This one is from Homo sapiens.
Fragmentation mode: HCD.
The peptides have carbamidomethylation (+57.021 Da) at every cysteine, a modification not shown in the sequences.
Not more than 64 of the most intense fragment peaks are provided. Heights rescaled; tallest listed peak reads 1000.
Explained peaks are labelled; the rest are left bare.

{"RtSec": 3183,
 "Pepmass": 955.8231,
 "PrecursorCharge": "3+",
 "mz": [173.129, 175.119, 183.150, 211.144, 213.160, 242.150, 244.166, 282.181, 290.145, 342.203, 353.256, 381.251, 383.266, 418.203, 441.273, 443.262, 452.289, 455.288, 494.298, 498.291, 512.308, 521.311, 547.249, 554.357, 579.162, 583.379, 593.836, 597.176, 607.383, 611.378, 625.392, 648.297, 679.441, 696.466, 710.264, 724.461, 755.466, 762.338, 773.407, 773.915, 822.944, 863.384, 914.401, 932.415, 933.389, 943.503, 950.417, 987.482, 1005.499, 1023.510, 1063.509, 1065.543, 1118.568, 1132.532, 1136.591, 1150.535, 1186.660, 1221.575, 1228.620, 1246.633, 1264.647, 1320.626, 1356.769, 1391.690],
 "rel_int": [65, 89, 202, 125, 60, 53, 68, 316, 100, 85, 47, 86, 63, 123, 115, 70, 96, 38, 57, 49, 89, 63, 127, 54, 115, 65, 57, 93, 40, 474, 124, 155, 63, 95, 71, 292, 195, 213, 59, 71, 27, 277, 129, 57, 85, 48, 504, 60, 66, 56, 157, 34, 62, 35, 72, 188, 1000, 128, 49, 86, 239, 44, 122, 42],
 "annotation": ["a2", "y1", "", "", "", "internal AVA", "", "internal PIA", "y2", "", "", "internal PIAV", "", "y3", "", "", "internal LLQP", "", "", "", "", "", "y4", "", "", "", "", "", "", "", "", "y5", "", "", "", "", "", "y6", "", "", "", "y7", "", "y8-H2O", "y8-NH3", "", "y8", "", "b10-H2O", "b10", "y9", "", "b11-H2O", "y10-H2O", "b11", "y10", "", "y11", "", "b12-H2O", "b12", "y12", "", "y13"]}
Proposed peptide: TVTTGM[Oxidation]TTTLLQPIAVASLSTNTEQDR
Certainty: 0.99
Formula: C119H205N33O46S; Calculated monoisotopic mass: 2864.4437 Da; Precursor mass error: +1.3 ppm; Explained intensity: 44%; Species: Homo sapiens; Measured neutral mass: 2864.447 Da; Order taken from the database: T1-L10, P13-I14